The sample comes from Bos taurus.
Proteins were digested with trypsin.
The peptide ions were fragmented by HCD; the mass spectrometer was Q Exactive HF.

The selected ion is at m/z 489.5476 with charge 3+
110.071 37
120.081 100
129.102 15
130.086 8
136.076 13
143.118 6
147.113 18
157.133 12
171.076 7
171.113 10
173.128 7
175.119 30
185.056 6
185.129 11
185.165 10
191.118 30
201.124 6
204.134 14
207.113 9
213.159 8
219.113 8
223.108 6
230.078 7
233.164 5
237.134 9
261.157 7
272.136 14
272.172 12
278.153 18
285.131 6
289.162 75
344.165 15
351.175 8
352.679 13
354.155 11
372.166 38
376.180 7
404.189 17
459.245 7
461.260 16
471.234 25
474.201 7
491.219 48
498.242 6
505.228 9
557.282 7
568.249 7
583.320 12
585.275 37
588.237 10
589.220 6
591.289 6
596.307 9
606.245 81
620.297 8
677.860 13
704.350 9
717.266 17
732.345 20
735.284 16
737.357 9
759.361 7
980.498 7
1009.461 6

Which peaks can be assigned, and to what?
- 175.119: y1 +R
- 289.162: y2 +N
- 404.189: y3 +D
- 491.219: y4 +S
- 606.245: y5 +D
- 735.284: y6 +E
- 372.166: b3 +SFH
- 471.234: b4 +V
- 585.275: b5 +N
- 732.345: b6 +F
- 272.136: y2-NH3
- 588.237: y5-H2O
- 589.220: y5-NH3
- 354.155: b3-H2O
- 568.249: b5-NH3
- 207.113: a2
- 557.282: a5
- 704.350: a6
- 230.078: int DN
- 237.134: int HV
- 285.131: int FH
- 351.175: int HVN
- 498.242: int FHVN
- 110.071: immonium H
- 120.081: immonium F

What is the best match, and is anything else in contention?
SFHVNFEDSDNR - 99%

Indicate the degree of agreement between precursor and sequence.
The mass error is -0.9 ppm, as the calculated m/z is 489.5480.

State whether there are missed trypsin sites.
The peptide contains none.

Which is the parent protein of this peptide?
Carbonic anhydrase 1 (CA1, Q1LZA1), residues 66 to 77 (other genes whose proteins hold it: 2).

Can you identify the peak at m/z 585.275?
m/z 585.275 is assigned as b5, that is, the first 5 residues (SFHVN), charge 1+.